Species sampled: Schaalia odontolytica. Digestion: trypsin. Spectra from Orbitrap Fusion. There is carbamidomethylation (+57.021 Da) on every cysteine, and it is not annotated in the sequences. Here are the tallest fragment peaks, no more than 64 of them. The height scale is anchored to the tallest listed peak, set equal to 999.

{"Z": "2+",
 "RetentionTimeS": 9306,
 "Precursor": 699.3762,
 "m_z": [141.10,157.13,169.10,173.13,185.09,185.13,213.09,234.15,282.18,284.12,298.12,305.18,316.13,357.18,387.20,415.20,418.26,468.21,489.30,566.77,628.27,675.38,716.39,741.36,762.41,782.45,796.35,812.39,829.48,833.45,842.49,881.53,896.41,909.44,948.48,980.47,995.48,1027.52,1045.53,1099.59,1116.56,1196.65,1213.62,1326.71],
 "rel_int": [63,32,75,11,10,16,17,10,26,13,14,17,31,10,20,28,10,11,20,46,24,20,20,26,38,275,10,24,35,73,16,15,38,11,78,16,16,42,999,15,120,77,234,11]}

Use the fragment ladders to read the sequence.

Precursor m/z = 699.3762, charge = 2+, neutral mass = 1396.738 Da.

Take water plus a proton (19.018) as the start and read the y series from the C-terminus:
y2 234.15: +215.13 = a gap that could be K + S
y3 305.18: +71.03 = A
y4 418.26: +113.08 = L/I
y5 489.30: +71.04 = A
y6 675.38: +186.08 = W
y7 762.41: +87.03 = S
y8 833.45: +71.04 = A
y9 948.48: +115.03 = D
y10 1045.53: +97.05 = P
y11 1116.56: +71.03 = A
y12 1213.62: +97.06 = P
y13 1326.71: +113.09 = L/I
Last y ion to MH+: 71.04 = A

Beginning at a proton (1.007), read the b ions from the N-terminus:
b2 185.13: +184.12 = a gap that could be A + L/I
b3 282.18: +97.05 = P
b 909.44: +627.26 = unidentified residues

Together the steps give ALPAPDASWALA<215.13>, with each open stretch written as its mass. I and L are not distinguished.

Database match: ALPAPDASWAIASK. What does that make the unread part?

215.13: SK, 215.127 by calculation
Calculated mass 1396.735 Da; observed 1396.738 Da.

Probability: 99%
Matched peaks: 234.15 = y2 +SK, 305.18 = y3 +A, 418.26 = y4 +I, 489.30 = y5 +A, 675.38 = y6 +W, 762.41 = y7 +S, 833.45 = y8 +A, 948.48 = y9 +D, 1045.53 = y10 +P, 1116.56 = y11 +A, 1213.62 = y12 +P, 1326.71 = y13 +L, 185.13 = b2 +AL, 282.18 = b3 +P, 909.44 = b9, 1027.52 = y10-H2O, 157.13 = a2, 141.10 = internal PA-CO, 169.10 = internal PA, 185.09 = internal PD-CO, 213.09 = internal PD, 284.12 = internal APD, 628.27 = internal PDASWA